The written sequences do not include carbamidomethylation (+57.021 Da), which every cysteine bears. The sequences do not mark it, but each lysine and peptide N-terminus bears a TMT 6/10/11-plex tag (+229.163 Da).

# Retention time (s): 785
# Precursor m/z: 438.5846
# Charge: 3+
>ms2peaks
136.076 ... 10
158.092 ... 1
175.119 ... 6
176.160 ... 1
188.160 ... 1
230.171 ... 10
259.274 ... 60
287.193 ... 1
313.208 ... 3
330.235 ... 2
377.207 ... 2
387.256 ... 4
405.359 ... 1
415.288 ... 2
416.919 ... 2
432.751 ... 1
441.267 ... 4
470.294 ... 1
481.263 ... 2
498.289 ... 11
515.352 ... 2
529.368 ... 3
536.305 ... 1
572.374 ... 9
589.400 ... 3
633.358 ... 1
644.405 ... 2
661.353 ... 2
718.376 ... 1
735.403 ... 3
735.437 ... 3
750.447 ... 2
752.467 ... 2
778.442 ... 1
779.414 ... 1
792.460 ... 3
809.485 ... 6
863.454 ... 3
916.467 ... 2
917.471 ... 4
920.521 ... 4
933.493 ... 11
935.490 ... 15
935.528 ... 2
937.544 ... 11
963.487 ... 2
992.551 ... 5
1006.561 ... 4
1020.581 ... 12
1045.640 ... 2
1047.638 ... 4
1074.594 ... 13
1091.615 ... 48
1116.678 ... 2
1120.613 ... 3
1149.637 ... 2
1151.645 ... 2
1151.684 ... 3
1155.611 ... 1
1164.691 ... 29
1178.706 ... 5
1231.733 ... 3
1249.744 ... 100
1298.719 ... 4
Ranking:
#1 M[Oxidation]QGYGKR [90%]
Elemental formula: C51[13C]8H98N14[15N]2O15S
Share of listed intensity explained: 19%
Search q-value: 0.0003
What each peak is:
136.08 imm. Y
158.09 y1-NH3
175.12 y1
230.17 cleaved tag
377.21 b1
441.27 b2-CH4SO
498.29 b3-CH4SO
515.35 y2-NH3
572.37 y3-NH3
589.40 y3
661.35 b4-CH4SO
718.38 b5-CH4SO
735.44 y4-NH3
752.47 y4
792.46 y5-NH3
809.49 y5
920.52 y6-NH3
937.54 y6

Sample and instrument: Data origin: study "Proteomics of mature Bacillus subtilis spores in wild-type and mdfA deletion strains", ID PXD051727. This sample is of Bacillus subtilis PY79 origin. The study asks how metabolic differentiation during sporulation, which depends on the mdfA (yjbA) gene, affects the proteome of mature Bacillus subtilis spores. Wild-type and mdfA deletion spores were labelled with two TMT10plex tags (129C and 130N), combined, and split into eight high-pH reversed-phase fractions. Conditions of this sample: strain: PY79; material: mature spores; extract: high pH reversed-phase peptide fraction; fraction: 4. Proteins were proteolysed with trypsin. Data acquired on Orbitrap Fusion.